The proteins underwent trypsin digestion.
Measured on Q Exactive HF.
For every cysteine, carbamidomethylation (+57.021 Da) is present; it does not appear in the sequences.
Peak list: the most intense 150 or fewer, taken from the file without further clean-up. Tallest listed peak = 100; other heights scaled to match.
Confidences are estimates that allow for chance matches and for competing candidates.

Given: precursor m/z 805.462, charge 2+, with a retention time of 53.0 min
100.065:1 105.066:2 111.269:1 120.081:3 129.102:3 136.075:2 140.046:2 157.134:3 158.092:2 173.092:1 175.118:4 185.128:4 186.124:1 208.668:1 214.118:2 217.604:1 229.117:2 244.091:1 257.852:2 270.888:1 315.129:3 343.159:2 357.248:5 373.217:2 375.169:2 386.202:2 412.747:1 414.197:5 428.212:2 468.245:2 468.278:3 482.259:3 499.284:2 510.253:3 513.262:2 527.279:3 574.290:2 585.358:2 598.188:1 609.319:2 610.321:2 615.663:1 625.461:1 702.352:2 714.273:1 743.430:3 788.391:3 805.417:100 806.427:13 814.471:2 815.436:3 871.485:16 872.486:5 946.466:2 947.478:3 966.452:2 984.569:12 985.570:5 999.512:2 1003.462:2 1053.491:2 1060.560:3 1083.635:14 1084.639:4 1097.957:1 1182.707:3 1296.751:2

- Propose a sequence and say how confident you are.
  IAENVVLGAGTVEPLK [0.99]

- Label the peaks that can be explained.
  y3 357.248, y5 585.358, y7 743.430, y8 814.471, y9 871.485, y10 984.569, y11 1083.635, y12 1182.707, y13 1296.751, b2 185.128, b4 428.212, b5 527.279, y1-H2O 129.102, y4-H2O 468.278, b5-NH3 510.253, b6-NH3 609.319, a2 157.134, a5 499.284, int. NV-CO 186.124, int. NV 214.118, int. VE 229.117, int. EN 244.091, int. AEN 315.129, int. ENV 343.159, int. AENV 414.197, b6-NH3 isotope 610.321, y9 isotope 872.486, y10 isotope 985.570, y11 isotope 1084.639